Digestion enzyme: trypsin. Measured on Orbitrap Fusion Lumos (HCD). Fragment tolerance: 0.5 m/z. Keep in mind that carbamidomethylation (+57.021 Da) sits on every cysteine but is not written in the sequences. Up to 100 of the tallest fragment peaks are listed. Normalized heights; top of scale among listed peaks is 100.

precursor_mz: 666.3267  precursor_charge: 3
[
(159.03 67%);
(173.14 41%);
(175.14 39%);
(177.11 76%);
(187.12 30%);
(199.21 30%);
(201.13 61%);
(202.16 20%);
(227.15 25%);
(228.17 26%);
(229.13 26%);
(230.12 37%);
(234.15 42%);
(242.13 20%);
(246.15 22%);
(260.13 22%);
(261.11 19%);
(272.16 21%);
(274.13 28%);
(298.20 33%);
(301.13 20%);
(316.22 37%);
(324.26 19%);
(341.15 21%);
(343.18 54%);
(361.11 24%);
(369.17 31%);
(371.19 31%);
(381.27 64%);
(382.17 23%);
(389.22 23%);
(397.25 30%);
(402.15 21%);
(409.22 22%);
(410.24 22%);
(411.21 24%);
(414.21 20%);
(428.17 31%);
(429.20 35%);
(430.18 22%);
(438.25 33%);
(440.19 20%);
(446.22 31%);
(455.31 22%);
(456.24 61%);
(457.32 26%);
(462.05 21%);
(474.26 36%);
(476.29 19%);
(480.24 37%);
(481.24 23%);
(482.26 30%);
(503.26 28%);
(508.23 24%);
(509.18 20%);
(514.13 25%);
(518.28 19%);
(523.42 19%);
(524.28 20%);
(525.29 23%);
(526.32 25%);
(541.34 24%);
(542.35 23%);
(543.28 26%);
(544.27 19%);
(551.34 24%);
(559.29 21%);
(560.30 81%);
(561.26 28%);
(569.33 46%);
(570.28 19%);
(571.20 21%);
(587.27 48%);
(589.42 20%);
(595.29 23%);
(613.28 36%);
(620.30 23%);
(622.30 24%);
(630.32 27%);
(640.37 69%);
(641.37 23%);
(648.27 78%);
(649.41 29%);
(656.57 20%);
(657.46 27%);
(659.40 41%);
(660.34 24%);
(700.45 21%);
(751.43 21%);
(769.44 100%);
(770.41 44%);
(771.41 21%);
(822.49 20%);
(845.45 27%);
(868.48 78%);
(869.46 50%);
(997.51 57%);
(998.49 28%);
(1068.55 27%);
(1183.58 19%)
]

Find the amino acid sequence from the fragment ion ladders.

The neutral mass calculated from the precursor m/z 666.3267 and charge 3+ is 1995.958 Da.

y ladder (C-terminus first), start = water + proton (19.018):
y2 234.15: +215.13 = a gap, perhaps K/Q + S, or N + T
y3 381.27: +147.12 = F
y4 480.24: +98.97 = V
y5 640.37: +160.13 = C(+57.02)
y6 769.44: +129.07 = E
y7 868.48: +99.04 = V
y8 997.51: +129.03 = E
y9 1068.55: +71.04 = A
y10 1183.58: +115.03 = D
Interval from the last y ion to the full peptide (MH+): 813.39 = unidentified residues

b fragments, read from the N-terminus, starting with one proton (1.007):
b2 159.03: +158.02 = a gap, perhaps A + S, or G + T
b3 274.13: +115.10 = D
b4 361.11: +86.98 = S
b5 474.26: +113.15 = L/I
b6 587.27: +113.01 = L/I
b7 700.45: +113.18 = L/I

Across the two ladders, b 700.45 to the complement of y 1183.58: 113.94 = N

Partial sequence: [gap 158.02]DSLLLNDAEVECVF[gap 215.13]. Leu and Ile weigh the same, so both are written L.

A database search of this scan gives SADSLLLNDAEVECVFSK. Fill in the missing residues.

The gap of 158.02 is SA, calculated 158.069.
The gap of 215.13 is SK, calculated 215.127.
Peptide mass: 1995.946 Da (calculated).

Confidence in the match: confident, 99%
Peak annotations:
- 159.03: b2
- 234.15: y2
- 246.15: a3
- 274.13: b3
- 343.18: b4-H2O
- 361.11: b4
- 381.27: y3
- 382.17: y3 M+1
- 456.24: b5-H2O or b9-H2O^2
- 474.26: b5
- 480.24: y4
- 569.33: b6-H2O
- 570.28: b6-H2O M+1
- 587.27: b6
- 622.30: y5-H2O
- 640.37: y5
- 641.37: y5 M+1
- 700.45: b7
- 751.43: y6-H2O
- 769.44: y6
- 770.41: y6 M+1
- 868.48: y7
- 869.46: y7 M+1
- 997.51: y8
- 998.49: y8 M+1
- 1068.55: y9
- 1183.58: y10